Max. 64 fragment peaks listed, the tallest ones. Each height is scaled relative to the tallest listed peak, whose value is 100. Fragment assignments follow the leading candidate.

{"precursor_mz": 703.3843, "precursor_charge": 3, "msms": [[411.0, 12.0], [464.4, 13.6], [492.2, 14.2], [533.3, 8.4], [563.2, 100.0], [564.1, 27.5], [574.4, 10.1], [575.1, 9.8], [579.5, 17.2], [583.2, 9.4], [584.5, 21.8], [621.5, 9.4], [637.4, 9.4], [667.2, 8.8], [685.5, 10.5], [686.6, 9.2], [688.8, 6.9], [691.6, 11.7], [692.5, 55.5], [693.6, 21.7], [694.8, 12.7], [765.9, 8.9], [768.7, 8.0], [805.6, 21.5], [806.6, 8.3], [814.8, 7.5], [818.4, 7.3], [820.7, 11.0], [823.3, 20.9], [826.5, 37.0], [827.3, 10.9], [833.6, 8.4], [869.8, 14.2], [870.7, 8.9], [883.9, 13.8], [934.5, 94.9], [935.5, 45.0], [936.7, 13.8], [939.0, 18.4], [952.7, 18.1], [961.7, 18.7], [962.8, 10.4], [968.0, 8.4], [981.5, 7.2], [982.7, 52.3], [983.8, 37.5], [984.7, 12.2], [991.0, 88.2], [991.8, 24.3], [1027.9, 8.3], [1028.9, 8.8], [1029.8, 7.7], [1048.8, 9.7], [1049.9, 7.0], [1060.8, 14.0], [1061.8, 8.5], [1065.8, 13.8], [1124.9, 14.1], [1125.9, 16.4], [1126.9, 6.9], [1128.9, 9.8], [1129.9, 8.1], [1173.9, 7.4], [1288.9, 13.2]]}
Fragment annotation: y16^2+ (934.5), y17^2+ (991.0), y6 (692.5), y6 M+1 (693.6), b14^2+ (823.3), b8 (961.7), y5 (579.5), b9 (1060.8), y15^2+ (883.9), y4 (464.4), b11 (1288.9), y7^2+ (411.0), y7 (820.7), b6 (685.5), b8 M+1 (962.8), y10^2+ (574.4), y9 (1048.8), b13^2+ (765.9), b9 M+1 (1061.8), b17^2+ (968.0), b10 (1173.9), y9 M+1 (1049.9)
What it could be:
#1 KLTDNLFEVIDKLDFAAR	firm
Modified residues: none
Chemical formula: C96H154N24O29
Matched intensity: 40%
Cleavages seen: 12 of 17
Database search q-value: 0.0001
Taxon: Selaginella moellendorffii

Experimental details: The sample material stems from Selaginella moellendorffii. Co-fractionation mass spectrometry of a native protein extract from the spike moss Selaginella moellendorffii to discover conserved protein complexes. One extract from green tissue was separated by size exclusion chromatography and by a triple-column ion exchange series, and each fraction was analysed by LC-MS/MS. Recorded for this sample: run type: fraction series; material: green tissue; extract: native protein extract, size exclusion chromatography; fraction: SEC fraction 20. The peptides come from proteins digested with trypsin. The instrument in this experiment was Orbitrap Fusion Lumos. Expect fragment mass errors of up to 0.5 m/z.